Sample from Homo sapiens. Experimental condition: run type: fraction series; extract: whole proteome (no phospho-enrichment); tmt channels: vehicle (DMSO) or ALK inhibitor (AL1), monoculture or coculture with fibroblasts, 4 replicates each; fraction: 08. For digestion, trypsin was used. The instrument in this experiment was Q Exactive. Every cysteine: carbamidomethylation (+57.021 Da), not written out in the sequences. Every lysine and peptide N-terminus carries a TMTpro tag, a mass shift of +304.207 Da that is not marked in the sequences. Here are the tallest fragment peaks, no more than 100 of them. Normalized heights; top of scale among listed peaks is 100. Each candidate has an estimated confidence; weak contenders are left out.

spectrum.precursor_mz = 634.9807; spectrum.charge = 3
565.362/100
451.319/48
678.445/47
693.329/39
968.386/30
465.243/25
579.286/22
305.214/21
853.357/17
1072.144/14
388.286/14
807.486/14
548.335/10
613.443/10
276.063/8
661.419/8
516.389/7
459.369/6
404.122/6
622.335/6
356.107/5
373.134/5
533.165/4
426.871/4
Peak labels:
276.063: internal CD
305.214: tag ion
373.134: internal DQE
404.122: internal CDQ
451.319: y1
465.243: b1
533.165: internal CDQE
548.335: y2-NH3
565.362: y2
579.286: b2
661.419: y3-NH3
678.445: y3
693.329: b3
807.486: y4
853.357: b4
968.386: b5
Assignment: CNNCDQELNK
Probability: 99%
Error: -0.9 ppm; Explained intensity: 86%; Backbone bonds with an ion: 9 of 9; Protein: Nucleolar protein 11 (NOL11, Q9H8H0); Protein positions: 557-566; Taxon: Homo sapiens; Observed mass: 1901.920 Da